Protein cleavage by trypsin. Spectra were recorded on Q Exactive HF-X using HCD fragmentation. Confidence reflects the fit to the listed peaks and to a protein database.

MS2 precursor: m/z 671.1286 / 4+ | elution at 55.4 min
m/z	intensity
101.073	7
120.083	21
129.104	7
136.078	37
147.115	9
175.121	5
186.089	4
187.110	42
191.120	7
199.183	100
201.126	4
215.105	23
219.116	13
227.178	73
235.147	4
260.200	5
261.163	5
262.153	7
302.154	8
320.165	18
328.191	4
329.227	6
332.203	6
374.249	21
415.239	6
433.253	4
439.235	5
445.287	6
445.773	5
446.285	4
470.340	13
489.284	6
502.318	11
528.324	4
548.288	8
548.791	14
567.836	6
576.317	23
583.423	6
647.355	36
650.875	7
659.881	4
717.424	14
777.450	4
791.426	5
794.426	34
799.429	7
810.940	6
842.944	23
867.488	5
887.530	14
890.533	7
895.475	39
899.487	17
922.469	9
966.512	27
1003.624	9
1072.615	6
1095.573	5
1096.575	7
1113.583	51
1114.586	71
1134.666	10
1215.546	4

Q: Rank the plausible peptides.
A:
  LYLHHILIMPSYQGQGLSQELLK (prob. 98%)

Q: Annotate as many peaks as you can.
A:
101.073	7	immonium Q
120.083	21	?
129.104	7	y1-18
136.078	37	immonium Y
147.115	9	y1
175.121	5	?
186.089	4	?
187.110	42	?
191.120	7	?
199.183	100	?
201.126	4	?
215.105	23	?
219.116	13	?
227.178	73	?
235.147	4	?
260.200	5	y2
261.163	5	?
262.153	7	?
302.154	8	?
320.165	18	?
328.191	4	?
329.227	6	?
332.203	6	?
374.249	21	?
415.239	6	?
433.253	4	?
439.235	5	?
445.287	6	?
445.773	5	b7^2
446.285	4	?
470.340	13	?
489.284	6	?
502.318	11	b8^2
528.324	4	?
548.288	8	?
548.791	14	?
567.836	6	b9^2
576.317	23	?
583.423	6	?
647.355	36	?
650.875	7	b11-18^2
659.881	4	b11^2
717.424	14	y6
777.450	4	b6
791.426	5	?
794.426	34	?
799.429	7	?
810.940	6	?
842.944	23	?
867.488	5	?
887.530	14	y8
890.533	7	b7
895.475	39	?
899.487	17	?
922.469	9	?
966.512	27	?
1003.624	9	b8
1072.615	6	y10
1095.573	5	?
1096.575	7	?
1113.583	51	?
1114.586	71	?
1134.666	10	b9
1215.546	4	?
Probable second peptide in the scan: IIFATFASNISR (2+), giving y1 175.121, b2 227.178, y2 262.153, b3 374.249, b4 445.287, y4 489.284, y5 576.317, y6 647.355, y7 794.426, y8 895.475, y9 966.512, y10 1113.583